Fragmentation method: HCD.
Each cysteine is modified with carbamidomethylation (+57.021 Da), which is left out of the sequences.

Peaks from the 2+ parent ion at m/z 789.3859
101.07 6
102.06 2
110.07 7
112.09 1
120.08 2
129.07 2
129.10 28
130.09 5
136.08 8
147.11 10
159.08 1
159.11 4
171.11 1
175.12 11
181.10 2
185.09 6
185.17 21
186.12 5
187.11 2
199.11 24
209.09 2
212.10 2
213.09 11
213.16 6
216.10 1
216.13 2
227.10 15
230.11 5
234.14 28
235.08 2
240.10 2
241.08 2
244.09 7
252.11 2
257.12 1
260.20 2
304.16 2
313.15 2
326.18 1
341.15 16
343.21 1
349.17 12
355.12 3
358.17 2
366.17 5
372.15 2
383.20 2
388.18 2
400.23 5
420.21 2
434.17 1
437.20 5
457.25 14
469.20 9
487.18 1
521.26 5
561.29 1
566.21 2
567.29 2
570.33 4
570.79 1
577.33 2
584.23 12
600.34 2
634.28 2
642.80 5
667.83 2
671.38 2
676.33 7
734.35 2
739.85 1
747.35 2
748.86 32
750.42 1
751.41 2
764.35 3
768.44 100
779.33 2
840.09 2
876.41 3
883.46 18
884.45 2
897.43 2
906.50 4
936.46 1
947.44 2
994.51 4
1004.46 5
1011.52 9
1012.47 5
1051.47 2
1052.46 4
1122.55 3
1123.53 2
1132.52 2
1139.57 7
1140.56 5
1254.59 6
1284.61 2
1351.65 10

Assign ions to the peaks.
175.12	y1+
343.21	y3+
400.23	y4+
457.25	y5+
570.33	y6+
671.38	y7+
768.44	y8+
883.46	y9+
1011.52	y10+
1139.57	y11+
1254.59	y12+
1351.65	y13+
676.33	y13++
227.10	b2+
326.18	y3-NH3+
383.20	y4-NH3+
750.42	y8-H2O+
751.41	y8-NH3+
994.51	y10-NH3+
1122.55	y11-NH3+
561.29	y11-H2O++
667.83	y13-NH3++
209.09	b2-H2O+
199.11	a2+
171.11	internal-LG
185.09	internal-PD-CO
212.10	internal-GGP
213.09	internal-PD
216.10	internal-DQ-CO
244.09	internal-DQ
257.12	internal-QQ
341.15	internal-PDQ
372.15	internal-DQQ
469.20	internal-PDQQ
487.18	internal-DQQD
584.23	internal-PDQQD
101.07	imm. Q
102.06	imm. E
112.09	imm. R-NH3

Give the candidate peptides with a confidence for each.
  PEPDQQDPTLGGPAR (confident)

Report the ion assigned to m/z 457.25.
The ion y5+ gives the peak at m/z 457.25; it corresponds to the last 5 residues (GGPAR), charge 1+.

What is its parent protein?
Signaling threshold-regulating transmembrane adapter 1 (SIT1, Q9Y3P8), residues 105 to 119.

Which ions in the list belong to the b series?
b2.